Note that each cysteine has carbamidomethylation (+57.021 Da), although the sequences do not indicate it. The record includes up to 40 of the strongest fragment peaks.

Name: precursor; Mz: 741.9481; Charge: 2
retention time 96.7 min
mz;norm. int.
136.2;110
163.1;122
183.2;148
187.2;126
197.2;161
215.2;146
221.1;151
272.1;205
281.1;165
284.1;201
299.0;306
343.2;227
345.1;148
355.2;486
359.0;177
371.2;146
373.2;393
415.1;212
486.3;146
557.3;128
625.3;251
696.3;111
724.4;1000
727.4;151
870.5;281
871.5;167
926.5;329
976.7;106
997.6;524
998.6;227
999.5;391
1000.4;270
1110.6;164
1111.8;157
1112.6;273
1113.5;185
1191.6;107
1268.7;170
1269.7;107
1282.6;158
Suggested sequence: LTSALAAQLQIP[+15.9949]IK
Confidence: 0.65
Also possible: another sequence or form (0.35)
Precursor neutral mass: 1481.882 Da
What each peak is: a2 187.2; b2-H2O 197.2; b2 215.2; b3-H2O 284.1; a4 345.1; b4-H2O or y3-H2O 355.2; y3 or b4 373.2; y4 or b5 486.3; b6 557.3; y6 727.4; y8 926.5; y9 997.6; y9 13C 998.6; y10 or b11 1110.6; y12 1268.7; y12 13C 1269.7

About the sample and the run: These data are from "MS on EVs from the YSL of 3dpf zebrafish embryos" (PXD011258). The origin of the sample is Danio rerio. Embryos dissociated with collagenase I; exosomes isolated from supernatant by ultracentrifugation; GFP-trap enrichment; nanoLC C18 100 min gradient on Orbitrap Fusion, HCD with ion trap MS2. Sample details: material: extracellular vesicles. The protease used was trypsin. Acquisition: HCD on LTQ Orbitrap. Fragments were measured at unit resolution, so match them within 0.5 m/z.